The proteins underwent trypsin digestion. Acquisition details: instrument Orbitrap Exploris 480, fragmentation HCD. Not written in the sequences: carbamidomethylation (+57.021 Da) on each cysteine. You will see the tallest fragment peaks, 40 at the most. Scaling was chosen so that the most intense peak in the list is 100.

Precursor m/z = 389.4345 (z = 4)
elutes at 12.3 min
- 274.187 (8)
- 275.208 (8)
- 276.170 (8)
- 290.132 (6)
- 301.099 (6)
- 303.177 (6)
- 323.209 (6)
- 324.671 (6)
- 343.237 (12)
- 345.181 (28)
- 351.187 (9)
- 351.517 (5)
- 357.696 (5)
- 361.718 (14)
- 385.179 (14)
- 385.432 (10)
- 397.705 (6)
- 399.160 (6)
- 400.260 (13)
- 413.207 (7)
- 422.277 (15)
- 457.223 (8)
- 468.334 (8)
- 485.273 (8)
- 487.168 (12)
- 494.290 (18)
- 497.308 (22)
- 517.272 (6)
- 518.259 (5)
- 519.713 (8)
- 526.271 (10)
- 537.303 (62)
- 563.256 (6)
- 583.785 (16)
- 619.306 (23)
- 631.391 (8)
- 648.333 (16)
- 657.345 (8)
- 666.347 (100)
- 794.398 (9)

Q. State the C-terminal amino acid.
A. K = lysine.

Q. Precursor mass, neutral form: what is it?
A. The neutral mass is 1553.709 Da, from (m/z − 1.00728) × 4.

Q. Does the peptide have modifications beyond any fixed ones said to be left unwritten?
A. Nope.

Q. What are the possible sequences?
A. WMADEKHCPGPVK
Probability correct: 99%

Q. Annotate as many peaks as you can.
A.
a2	290.132
y3	343.237
y9^3	351.187
p-17^4	385.179
p-17^4 isotope	385.432
y7^2	397.705
y4	400.260
y11^3	413.207
y5	497.308
y9-18^2	517.272
y9^2	526.271
y10^2	583.785
y11^2	619.306
y6	657.345
y7	794.398

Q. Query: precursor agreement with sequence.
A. From the calculated m/z, 389.4353, an error of -1.9 ppm follows.

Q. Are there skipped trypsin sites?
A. 1 (after K6).

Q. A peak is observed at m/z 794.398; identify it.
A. At m/z 794.398: y7, corresponding to the last 7 residues (HCPGPVK), charge 1+.